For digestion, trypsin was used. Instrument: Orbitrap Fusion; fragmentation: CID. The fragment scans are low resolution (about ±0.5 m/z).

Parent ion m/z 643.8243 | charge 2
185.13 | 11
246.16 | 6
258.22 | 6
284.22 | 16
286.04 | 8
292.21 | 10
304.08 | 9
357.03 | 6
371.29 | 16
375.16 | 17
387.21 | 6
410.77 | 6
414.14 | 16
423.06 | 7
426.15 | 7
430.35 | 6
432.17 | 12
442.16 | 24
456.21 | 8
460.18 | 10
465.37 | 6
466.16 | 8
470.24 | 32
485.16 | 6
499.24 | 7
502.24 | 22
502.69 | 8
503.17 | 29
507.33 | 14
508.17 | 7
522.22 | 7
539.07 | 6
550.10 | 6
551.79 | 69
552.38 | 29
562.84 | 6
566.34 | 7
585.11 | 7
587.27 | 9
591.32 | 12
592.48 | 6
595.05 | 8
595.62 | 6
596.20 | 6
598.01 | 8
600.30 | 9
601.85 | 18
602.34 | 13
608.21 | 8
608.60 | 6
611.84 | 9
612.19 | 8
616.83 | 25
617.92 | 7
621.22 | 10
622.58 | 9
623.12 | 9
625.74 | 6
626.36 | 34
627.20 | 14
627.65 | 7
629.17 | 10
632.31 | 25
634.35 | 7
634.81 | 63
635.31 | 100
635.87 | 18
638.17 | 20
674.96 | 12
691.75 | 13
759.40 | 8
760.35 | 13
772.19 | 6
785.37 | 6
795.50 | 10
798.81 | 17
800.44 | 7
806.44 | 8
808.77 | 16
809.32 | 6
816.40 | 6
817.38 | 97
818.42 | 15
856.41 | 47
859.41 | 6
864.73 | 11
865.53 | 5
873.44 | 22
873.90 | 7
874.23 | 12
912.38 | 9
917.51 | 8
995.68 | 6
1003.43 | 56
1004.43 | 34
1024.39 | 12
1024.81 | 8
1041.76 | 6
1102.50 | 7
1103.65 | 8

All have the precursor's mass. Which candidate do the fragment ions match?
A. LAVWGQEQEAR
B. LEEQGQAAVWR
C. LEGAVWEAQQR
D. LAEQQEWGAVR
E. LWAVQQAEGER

Which one? A, LAVWGQEQEAR. b and y ions matched in the spectrum: 16 for A, 3 for B, 7 for C, 6 for D and 6 for E.

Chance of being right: 0.99
Assignments: 817.38 y7+, 551.79 y9++, 634.81 p-H2O++, 1003.43 y8+, 1004.43 y8+ M+1, 470.24 b4+, 503.17 y4+, 632.31 y5+, 442.16 a4+, 502.24 y8++, 375.16 y3+, 284.22 b3+, 818.42 y7+ M+1, 760.35 y6+, 1024.39 b9-NH3+, 185.13 b2+, 912.38 b8+, 587.27 y10++, 499.24 a5+, 1102.50 y9+, 485.16 y4-H2O+, 246.16 y2+